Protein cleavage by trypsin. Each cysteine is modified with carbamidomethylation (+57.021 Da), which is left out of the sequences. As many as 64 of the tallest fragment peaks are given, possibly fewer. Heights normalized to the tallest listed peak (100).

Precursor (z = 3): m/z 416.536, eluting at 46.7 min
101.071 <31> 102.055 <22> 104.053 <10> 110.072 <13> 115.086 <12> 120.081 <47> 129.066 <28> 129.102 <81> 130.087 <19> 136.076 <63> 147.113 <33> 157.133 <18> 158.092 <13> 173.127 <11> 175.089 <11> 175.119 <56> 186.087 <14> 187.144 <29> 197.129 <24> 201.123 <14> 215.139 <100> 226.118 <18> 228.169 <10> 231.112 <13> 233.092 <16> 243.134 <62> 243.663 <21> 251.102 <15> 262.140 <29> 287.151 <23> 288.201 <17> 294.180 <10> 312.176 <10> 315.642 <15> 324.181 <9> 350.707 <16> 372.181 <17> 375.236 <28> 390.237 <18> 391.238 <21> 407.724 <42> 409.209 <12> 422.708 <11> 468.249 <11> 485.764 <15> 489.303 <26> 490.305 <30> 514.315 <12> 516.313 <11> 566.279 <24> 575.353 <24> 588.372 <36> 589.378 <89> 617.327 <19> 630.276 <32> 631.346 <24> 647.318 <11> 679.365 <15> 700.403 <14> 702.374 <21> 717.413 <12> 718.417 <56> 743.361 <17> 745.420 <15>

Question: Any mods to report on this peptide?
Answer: Yes, it has oxidation on M9.

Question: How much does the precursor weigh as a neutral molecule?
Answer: 1246.586 Da. Working: subtract the proton mass 1.00728 from the m/z, then multiply by 3.

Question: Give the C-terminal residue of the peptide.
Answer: R (arginine).

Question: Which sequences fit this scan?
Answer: AGQFTLGNM[Oxidation]HR (firm, 99%)

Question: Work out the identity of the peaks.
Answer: 175.119 y(1), 312.176 y(2), 630.276 y(5), 315.642 y(5) 2+, 743.361 y(6), 372.181 y(6) 2+, 422.708 y(7) 2+, 129.066 b(2), 158.092 y(1)-NH3, 566.279 y(5)-CH4SO, 679.365 y(6)-CH4SO, 101.071 a(2), 104.053 immonium M, 110.072 immonium H, 120.081 immonium F